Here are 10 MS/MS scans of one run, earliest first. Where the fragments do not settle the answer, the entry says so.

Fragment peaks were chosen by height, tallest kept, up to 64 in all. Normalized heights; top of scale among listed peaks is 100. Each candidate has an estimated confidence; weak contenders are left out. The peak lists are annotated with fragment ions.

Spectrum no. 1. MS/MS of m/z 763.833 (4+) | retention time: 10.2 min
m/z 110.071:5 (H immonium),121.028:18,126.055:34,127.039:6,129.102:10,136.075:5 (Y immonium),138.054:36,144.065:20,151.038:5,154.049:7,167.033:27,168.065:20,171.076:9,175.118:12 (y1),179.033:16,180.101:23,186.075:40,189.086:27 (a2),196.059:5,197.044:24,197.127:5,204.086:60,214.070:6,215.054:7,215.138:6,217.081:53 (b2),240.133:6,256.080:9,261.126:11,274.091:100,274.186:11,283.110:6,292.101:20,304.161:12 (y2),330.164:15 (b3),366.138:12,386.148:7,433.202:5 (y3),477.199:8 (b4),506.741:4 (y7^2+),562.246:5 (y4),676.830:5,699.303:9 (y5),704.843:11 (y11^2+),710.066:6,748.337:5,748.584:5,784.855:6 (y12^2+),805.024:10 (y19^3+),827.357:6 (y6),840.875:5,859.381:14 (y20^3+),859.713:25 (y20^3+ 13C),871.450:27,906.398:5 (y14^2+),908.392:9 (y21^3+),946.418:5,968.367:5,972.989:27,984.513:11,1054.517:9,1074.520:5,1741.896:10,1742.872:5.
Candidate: SEIM[Oxidation]YTDEKQDQC[Carbamidomethyl]GPLEK[Carbamidomethyl]QHEEER
Chance of being right: 0.85
Matched intensity: 26% | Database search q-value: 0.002 | Observed mass: 3051.303 Da

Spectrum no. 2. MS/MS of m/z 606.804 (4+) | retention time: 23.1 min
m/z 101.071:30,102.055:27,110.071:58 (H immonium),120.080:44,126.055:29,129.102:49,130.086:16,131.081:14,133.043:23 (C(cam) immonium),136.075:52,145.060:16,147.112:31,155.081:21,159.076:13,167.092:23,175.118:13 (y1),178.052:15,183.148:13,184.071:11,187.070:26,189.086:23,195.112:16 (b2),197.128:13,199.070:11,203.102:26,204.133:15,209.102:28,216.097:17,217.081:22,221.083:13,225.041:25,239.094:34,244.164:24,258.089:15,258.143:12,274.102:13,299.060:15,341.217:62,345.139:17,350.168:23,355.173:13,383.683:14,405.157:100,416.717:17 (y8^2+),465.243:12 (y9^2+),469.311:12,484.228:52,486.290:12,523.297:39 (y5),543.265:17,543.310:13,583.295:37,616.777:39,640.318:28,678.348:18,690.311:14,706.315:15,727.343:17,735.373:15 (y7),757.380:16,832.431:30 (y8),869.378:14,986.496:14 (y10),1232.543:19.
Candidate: PPPLGPC[Carbamidomethyl]PHGPPPHGPPPDGPPPR
Chance of being right: 0.90
Matched intensity: 15% | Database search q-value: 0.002 | Observed mass: 2423.187 Da

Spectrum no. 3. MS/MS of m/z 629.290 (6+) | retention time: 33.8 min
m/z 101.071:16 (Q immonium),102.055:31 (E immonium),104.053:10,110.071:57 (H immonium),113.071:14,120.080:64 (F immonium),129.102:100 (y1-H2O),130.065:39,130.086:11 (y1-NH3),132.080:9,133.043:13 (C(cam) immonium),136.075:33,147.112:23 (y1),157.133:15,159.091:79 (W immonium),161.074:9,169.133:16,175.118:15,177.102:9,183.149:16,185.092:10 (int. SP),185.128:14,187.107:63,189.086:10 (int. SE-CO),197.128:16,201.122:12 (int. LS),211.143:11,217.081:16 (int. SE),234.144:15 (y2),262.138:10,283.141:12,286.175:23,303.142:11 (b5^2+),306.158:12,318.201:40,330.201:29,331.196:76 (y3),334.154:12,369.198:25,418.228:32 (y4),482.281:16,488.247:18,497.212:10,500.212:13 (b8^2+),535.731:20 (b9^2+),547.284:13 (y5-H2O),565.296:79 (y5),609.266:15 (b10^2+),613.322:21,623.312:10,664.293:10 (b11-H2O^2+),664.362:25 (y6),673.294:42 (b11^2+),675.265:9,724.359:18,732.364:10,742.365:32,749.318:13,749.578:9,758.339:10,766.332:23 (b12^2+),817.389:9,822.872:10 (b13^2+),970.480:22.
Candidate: HKDHSPC[Carbamidomethyl]HAFQWLSEENEEAHHTANLVFSPSK via the M+1 peak
Chance of being right: 0.50
Other possibilities: HKDHSPC[Carbamidomethyl]HAFQWLSEEN[Deamidated]EEAHHTANLVFSPSK (confidence 0.20); HKDHSPC[Carbamidomethyl]HAFQWLSEENEEAHHTAN[Deamidated]LVFSPSK (confidence 0.20)
Observed mass: 3769.696 Da (M+1 peak)

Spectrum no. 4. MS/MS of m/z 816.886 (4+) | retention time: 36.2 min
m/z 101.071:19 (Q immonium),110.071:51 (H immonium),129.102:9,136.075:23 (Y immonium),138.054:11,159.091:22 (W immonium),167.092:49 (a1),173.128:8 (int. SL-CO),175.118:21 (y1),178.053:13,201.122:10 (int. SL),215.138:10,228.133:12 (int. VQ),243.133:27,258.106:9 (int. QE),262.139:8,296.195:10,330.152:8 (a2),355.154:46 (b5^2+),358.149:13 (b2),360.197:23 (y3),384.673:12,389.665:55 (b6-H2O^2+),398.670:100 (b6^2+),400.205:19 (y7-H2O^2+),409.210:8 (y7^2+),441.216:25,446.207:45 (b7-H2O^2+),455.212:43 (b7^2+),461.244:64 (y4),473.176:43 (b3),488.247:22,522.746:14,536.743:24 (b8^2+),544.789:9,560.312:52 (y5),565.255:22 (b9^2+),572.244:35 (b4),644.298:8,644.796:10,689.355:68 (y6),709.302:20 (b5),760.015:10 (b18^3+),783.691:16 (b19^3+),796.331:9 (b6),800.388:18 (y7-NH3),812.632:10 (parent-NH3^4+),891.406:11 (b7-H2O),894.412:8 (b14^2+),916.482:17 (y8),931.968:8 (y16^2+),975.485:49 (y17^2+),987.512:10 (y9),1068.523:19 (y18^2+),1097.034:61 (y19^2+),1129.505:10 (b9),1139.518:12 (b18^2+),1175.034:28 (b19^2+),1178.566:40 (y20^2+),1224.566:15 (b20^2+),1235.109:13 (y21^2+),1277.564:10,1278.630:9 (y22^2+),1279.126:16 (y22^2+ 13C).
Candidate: H[Carbamidomethyl]YDVHSLYGWSQTRPTYEAVQEVTGQR
Chance of being right: 0.45
Other possibilities: [Carbamidomethyl]-HYDVHSLYGWSQTRPTYEAVQEVTGQR (confidence 0.30)
Observed mass: 3263.515 Da

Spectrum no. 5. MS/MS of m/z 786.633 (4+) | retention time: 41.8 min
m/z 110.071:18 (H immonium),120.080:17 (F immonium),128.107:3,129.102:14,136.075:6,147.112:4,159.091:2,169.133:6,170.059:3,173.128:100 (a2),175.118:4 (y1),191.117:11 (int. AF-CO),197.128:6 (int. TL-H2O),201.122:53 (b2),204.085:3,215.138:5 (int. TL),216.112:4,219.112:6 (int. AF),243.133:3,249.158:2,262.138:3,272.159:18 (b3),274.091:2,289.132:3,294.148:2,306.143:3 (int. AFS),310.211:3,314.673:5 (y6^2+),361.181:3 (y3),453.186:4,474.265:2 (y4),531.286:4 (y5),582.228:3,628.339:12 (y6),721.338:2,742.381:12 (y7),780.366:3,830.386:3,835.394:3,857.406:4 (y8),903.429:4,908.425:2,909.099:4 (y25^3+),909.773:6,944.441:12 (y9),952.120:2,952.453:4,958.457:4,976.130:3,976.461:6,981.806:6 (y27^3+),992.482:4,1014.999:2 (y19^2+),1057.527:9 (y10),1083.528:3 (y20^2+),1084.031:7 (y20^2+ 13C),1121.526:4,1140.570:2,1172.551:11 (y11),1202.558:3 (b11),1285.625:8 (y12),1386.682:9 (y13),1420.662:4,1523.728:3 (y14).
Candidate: SLAFSC[Carbamidomethyl]AQLHSFSALHTLDLSDNPGLGER
Chance of being right: 0.99
Matched intensity: 74% | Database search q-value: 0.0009 | Observed mass: 3142.503 Da

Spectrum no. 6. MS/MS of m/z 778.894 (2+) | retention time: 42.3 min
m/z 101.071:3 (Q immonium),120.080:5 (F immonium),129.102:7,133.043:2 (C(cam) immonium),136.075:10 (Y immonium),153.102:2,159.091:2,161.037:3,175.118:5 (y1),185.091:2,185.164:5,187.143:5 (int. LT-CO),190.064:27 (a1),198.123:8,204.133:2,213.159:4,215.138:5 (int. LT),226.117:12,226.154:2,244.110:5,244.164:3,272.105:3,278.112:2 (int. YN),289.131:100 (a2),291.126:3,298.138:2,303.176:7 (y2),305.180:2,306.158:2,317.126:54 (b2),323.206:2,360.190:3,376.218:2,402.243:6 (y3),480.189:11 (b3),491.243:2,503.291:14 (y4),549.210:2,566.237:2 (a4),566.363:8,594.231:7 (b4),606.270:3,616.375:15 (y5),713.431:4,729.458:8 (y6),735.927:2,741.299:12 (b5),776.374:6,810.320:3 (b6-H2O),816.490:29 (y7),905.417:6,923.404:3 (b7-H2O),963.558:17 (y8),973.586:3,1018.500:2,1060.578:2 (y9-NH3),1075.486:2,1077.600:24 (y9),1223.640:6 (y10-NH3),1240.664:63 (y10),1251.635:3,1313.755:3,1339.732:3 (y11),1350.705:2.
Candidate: [Carbamidomethyl]-C[Carbamidomethyl]VYNFSILTVQR
Chance of being right: 0.75
Observed mass: 1555.773 Da

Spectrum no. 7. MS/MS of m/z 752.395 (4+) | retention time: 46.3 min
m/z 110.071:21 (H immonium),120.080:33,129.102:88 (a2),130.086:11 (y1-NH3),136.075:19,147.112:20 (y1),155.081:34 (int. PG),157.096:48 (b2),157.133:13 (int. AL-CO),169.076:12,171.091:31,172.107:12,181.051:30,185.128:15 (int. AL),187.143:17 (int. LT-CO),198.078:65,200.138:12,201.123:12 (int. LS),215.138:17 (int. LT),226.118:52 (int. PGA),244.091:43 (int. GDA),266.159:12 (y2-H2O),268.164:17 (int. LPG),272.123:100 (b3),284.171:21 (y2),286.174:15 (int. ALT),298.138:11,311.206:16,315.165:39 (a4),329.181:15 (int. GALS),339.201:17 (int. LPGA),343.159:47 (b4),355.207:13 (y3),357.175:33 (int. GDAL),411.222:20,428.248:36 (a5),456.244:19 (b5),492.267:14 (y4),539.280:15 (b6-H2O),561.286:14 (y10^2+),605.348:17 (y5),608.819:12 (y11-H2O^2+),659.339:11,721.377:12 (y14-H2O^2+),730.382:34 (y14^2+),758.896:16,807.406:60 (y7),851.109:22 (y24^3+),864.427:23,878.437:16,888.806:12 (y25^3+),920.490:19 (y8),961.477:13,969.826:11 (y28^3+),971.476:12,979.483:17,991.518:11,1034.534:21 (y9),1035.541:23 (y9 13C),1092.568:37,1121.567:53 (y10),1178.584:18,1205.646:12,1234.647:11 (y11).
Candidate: VGDALTLAVGH[Carbamidomethyl]LDDLPGALSNLSDLHAHK
Chance of being right: 0.50
Other possibilities: VGDALTLAVGHLD[Carbamidomethyl]DLPGALSNLSDLHAHK (confidence 0.05); VGDALTLAVGHLDD[Carbamidomethyl]LPGALSNLSDLHAHK (confidence 0.05)
Observed mass: 3005.551 Da

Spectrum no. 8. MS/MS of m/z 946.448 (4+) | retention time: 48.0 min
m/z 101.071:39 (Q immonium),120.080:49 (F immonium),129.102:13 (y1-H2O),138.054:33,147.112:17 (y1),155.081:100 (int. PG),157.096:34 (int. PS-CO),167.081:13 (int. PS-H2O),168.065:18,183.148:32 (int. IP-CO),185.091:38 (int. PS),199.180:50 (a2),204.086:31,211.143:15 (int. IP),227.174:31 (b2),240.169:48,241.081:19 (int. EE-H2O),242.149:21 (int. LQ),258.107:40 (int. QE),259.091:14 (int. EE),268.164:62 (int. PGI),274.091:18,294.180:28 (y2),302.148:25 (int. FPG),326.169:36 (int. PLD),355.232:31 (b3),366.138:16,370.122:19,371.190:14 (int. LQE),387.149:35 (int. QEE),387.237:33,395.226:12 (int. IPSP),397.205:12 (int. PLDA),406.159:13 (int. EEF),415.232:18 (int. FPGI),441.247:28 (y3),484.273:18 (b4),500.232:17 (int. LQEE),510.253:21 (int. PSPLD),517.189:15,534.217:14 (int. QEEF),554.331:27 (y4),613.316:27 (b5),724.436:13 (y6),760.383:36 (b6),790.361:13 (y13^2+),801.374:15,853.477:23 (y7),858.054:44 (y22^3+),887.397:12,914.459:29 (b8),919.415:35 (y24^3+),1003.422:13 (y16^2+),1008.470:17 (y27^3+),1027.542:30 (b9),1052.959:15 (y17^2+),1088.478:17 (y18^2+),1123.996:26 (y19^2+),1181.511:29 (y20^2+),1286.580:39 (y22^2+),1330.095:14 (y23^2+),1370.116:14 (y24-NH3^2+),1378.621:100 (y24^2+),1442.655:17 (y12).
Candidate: LLQEEFPGIPSPLDAAVEC[Carbamidomethyl]HHGEC[Carbamidomethyl]QDEGILFFK
Chance of being right: 0.75
Observed mass: 3781.763 Da

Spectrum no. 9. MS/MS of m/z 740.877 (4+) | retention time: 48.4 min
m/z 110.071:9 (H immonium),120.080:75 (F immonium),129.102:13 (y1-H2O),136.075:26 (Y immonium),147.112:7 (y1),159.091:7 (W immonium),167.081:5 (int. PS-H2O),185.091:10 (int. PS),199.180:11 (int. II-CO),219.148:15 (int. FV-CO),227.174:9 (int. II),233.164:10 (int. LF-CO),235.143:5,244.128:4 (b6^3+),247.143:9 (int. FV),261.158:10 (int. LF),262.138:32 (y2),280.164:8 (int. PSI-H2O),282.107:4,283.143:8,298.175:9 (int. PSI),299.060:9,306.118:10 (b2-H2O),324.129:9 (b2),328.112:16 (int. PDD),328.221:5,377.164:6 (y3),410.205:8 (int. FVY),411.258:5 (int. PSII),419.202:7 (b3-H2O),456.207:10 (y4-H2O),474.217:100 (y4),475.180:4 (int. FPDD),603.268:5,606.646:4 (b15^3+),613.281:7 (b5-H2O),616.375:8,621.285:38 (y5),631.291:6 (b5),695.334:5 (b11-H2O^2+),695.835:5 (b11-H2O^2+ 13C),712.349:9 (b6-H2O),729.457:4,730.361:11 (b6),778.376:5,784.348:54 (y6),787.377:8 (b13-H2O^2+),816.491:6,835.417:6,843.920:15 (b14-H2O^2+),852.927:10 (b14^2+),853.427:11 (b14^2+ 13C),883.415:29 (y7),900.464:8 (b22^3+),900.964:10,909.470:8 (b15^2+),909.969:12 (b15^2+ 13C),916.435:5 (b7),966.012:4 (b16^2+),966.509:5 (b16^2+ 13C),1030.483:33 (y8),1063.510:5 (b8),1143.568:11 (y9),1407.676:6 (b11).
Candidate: EH[Carbamidomethyl]IGHVWFTKDPSIILFVYFPDDK
Chance of being right: 0.60
Other possibilities: [Carbamidomethyl]-EHIGHVWFTKDPSIILFVYFPDDK (confidence 0.10); E[Carbamidomethyl]HIGHVWFTKDPSIILFVYFPDDK (confidence 0.05)
Observed mass: 2959.479 Da

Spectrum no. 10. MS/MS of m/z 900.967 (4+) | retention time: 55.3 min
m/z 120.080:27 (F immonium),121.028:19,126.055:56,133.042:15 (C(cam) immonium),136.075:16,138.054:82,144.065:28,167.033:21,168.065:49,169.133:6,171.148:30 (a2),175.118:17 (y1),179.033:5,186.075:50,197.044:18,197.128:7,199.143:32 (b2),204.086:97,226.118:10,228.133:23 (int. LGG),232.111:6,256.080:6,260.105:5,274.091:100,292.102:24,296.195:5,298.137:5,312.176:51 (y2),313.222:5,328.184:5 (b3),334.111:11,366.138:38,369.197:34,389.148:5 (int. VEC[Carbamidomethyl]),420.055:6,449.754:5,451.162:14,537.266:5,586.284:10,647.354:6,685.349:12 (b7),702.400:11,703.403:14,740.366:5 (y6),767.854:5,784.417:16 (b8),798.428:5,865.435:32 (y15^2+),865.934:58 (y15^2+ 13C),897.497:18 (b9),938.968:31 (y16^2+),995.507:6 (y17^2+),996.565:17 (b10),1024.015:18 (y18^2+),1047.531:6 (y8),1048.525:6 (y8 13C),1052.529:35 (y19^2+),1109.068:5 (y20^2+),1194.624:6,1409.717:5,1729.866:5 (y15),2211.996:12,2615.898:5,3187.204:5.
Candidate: VVEAGTQVLVEC[Carbamidomethyl]VLGGLFPASEAQVH[Carbamidomethyl]LALEDHR
Chance of being right: 0.70
Observed mass: 3599.839 Da

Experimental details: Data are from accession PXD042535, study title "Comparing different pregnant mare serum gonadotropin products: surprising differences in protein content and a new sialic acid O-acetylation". The sample material stems from Equus caballus. The study compares the protein composition and the site-specific N-glycosylation of four commercial pregnant mare serum gonadotropin (equine chorionic gonadotropin) products by proteomics. Each product is one run, analysed for protein identification and glycopeptides. Proteins were proteolysed with trypsin. Mass spectrometer used: Q Exactive.